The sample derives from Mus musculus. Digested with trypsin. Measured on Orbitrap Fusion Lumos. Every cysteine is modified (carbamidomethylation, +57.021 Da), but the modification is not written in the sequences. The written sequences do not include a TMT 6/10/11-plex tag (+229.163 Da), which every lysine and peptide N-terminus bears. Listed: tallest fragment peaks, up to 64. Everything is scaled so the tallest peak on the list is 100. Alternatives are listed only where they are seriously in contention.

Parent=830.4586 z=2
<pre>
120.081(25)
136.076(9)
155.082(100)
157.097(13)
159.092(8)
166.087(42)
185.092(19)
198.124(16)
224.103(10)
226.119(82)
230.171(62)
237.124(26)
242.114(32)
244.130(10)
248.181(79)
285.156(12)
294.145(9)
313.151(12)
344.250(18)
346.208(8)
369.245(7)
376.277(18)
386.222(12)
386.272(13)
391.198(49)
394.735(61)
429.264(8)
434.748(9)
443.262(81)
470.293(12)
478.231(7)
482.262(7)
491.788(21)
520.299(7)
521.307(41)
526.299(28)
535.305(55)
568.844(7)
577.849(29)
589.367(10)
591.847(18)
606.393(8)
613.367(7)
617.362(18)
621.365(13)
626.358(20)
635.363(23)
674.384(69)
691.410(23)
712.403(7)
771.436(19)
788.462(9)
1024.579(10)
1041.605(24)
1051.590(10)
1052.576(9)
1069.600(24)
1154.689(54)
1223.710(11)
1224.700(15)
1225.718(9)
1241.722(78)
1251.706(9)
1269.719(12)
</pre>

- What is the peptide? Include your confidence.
  RTFGPPPSLSPGAF 99%

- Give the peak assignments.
  120.08 immonium F; 166.09 y1; 224.10 int SPG-H2O; 226.12 int PGA; 230.17 tag ion; 237.12 y2; 242.11 int SPG; 294.15 y3; 313.15 int SPGA; 386.27 b1; 391.20 y4; 470.29 b2-NH3; 478.23 y5; 482.26 int PPSLS; 491.79 b7^2; 526.30 b8-H2O^2; 535.31 b8^2; 591.85 b9^2; 606.39 a3; 617.36 b3-NH3; 626.36 b10-H2O^2; 635.36 b10^2; 674.38 b4-NH3; 691.41 b4; 712.40 b12^2; 771.44 b5-NH3; 788.46 b5; 1041.61 a8; 1051.59 b8-H2O; 1052.58 b8-NH3; 1069.60 b8; 1241.72 a10; 1251.71 b10-H2O; 1269.72 b10

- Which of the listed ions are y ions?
  y1, y2, y3, y4 and y5.

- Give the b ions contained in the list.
  b1, b4, b5, b7, b8, b9, b10 and b12.

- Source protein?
  Peripherin (Prph, P15331), residues 26 to 39.